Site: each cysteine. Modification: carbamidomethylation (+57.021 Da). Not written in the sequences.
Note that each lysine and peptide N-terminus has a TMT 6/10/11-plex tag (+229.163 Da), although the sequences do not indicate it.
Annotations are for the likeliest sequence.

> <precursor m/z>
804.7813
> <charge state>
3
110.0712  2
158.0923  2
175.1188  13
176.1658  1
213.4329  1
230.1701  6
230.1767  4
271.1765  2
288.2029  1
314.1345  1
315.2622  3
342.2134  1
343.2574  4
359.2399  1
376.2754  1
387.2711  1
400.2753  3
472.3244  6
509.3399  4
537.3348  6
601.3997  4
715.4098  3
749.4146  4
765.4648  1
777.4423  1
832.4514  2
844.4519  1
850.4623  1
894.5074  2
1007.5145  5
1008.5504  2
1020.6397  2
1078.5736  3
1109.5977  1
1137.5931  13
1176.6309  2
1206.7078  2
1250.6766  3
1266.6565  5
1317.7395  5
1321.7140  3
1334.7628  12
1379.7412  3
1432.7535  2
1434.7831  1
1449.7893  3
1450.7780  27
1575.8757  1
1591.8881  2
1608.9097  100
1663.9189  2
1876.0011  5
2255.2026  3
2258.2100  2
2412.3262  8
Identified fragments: 175.1188 y(1); 1334.7628 y(9); 2412.3262 precursor; 537.3348 b(3); 230.1701 whole tag; 1876.0011 y(14); 1317.7395 y(9)-NH3; 343.2574 b(1); 749.4146 b(5); 509.3399 a(3); 1078.5736 b(8); 400.2753 b(2); 1449.7893 y(10); 315.2622 a(1); 1663.9189 y(12); 1432.7535 y(10)-NH3; 110.0712 Imm-H; 158.0923 y(1)-NH3; 1206.7078 y(8); 1020.6397 y(6); 850.4623 b(6); 314.1345 internal-PDT; 387.2711 y(3)
Candidate: LGHPDTLN[Deamidated]QGEFKELVR [fairly high]
Elemental formula: C102[13C]8H176N26[15N]2O32; Precursor mass error: +0.3 ppm; Cleavages seen: 11 of 16; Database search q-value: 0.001; Source protein: Protein S100-A9 (S100A9, P06702); Location: 26-42; Organism: Homo sapiens; Neutral mass: 2411.322 Da

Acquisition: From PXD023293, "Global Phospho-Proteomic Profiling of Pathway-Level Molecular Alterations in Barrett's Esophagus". Taxonomy: Homo sapiens. Experimental condition: material: esophageal biopsy; multiplexed: Barrett's esophagus, paired adjacent normal and non-Barrett's control biopsies. Proteins were digested with trypsin. Instrument for these spectra: Q Exactive HF-X. The software merged each recognised isotope cluster into one peak at charge 1.